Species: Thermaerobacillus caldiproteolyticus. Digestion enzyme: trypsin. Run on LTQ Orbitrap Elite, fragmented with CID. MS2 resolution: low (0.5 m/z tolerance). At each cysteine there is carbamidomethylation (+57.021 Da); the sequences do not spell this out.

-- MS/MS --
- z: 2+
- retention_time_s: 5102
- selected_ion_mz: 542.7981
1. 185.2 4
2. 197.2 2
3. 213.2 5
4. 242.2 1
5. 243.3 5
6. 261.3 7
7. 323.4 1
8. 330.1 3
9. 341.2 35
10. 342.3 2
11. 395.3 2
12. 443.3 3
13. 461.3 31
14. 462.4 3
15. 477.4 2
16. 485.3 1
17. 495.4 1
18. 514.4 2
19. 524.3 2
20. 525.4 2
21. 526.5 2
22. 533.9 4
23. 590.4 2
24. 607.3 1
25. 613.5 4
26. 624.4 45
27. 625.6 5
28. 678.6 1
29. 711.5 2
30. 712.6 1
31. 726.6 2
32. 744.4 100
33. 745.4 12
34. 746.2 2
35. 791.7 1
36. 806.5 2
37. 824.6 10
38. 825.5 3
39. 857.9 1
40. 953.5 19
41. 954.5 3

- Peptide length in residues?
  Residues: 10.

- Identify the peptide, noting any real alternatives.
  VLQPGESIEL (0.99)

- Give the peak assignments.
  744.4 y7; 624.4 b6; 341.2 b3; 461.3 y4; 953.5 b9; 745.4 y7 13C; 824.6 b8; 261.3 y2; 625.6 b6 13C; 213.2 b2; 243.3 y2-H2O; 533.9 p-H2O²⁺; 185.2 a2; 825.5 b8 13C; 954.5 b9 13C; 443.3 y4-H2O; 462.4 y4 13C

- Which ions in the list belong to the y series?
  y2, y4 and y7.

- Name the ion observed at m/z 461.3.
  What appears at m/z 461.3 is y4, namely the last 4 residues (SIEL), charge 1+.